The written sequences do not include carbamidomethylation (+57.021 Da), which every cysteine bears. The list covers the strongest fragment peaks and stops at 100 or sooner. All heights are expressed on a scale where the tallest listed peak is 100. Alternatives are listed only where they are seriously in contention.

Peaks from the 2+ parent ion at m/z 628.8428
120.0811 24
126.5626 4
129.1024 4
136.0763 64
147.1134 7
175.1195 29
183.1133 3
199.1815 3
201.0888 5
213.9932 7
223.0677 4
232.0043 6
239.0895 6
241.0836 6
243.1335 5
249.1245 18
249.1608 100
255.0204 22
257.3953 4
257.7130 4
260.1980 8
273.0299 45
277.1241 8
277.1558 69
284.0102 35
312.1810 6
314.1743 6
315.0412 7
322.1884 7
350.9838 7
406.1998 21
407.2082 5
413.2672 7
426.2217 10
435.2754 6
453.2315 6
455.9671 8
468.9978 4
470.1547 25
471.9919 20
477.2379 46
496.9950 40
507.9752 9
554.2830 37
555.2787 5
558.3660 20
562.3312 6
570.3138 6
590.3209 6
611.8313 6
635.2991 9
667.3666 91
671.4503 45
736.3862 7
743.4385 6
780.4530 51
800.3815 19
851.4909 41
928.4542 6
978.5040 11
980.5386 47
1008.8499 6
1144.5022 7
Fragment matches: {"175.1195": "y1", "312.1810": "y2", "426.2217": "y3", "554.2830": "y4", "667.3666": "y5", "780.4530": "y6", "851.4909": "y7", "980.5386": "y8", "277.1558": "b2", "406.1998": "b3", "477.2379": "b4", "590.3209": "b5", "249.1608": "a2", "562.3312": "a5", "201.0888": "EA internal", "243.1335": "LE internal", "314.1743": "LEA internal", "136.0763": "imm. Y"}
Proposed peptide: YLEAIIQNHR (0.99)
PTMs: none | Precursor error: +3.0 ppm | Organism: Homo sapiens | Measured neutral mass: 1255.671 Da

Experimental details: Sample organism: Homo sapiens. Frag. method: HCD.